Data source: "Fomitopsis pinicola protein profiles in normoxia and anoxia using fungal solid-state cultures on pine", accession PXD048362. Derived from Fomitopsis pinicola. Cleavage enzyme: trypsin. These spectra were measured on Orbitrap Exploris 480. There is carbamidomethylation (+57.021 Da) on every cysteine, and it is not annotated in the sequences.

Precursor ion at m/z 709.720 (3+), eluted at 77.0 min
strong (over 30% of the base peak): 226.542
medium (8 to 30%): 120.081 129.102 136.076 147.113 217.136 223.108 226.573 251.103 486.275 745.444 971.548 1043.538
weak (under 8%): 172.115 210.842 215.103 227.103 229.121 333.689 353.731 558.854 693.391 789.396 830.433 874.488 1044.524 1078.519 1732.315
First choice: DVLKTEELDIPEGVEVTIK
Confidence: 45%
Competing matches: DVIKTEELDIPEGVEVTIK - 45%
The sequence fits with Ile and with Leu.
Neutral mass: 2126.138 Da
Fragment assignments (first sequence): 129.102 is y1-H2O, 147.113 is y1, 215.103 is b2, 486.275 is y9++, 745.444 is y7, 874.488 is y8, 971.548 is y9, 1043.538 is b9